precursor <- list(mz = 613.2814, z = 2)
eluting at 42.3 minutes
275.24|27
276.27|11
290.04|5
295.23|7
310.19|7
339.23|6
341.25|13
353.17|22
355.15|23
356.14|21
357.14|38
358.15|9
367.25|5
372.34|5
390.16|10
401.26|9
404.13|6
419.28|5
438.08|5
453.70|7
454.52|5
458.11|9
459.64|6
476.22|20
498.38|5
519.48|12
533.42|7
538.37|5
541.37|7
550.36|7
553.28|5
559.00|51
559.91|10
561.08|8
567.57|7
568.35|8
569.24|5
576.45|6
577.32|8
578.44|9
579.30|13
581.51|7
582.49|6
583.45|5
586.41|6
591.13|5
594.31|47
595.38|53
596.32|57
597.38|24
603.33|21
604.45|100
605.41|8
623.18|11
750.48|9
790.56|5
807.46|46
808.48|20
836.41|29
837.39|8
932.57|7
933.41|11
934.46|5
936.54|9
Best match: [+27.9949]-C[+57.0215]TEGFNVDKK
Probability correct: 90%
Mods: formylation on the N-terminus and carbamidomethylation on C1; Error: +3.1 ppm; Matched intensity: 38%; Observed mass: 1224.548 Da
Peak identities:
275.24: y2
290.04: b2
372.34: y3-H2O
390.16: y3
419.28: b3
458.11: b4-H2O
476.22: b4
519.48: y9++
586.41: y5-NH3
603.33: y5
604.45: prec-H2O++
623.18: b5
750.48: y6
807.46: y7
808.48: y7 isotope
836.41: b7
837.39: b7 isotope
933.41: b8-H2O
936.54: y8

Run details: The specimen is from Homo sapiens. 100 µg protein extract separated on 10% SDS-PAGE; each lane cut into 22 bands, in-gel trypsin digestion; label-free LC-MS/MS on LTQ or LTQ Orbitrap Velos. Experimental condition: material: carotid atherosclerotic plaque tissue; clinical group: carotid atherosclerosis; method: SDS-PAGE in-gel tryptic digest, label-free LC-MS/MS; fraction: gel band 9. The digestion used trypsin. Fragmentation type: CID. Fragments were measured at unit resolution, so match them within 0.5 m/z.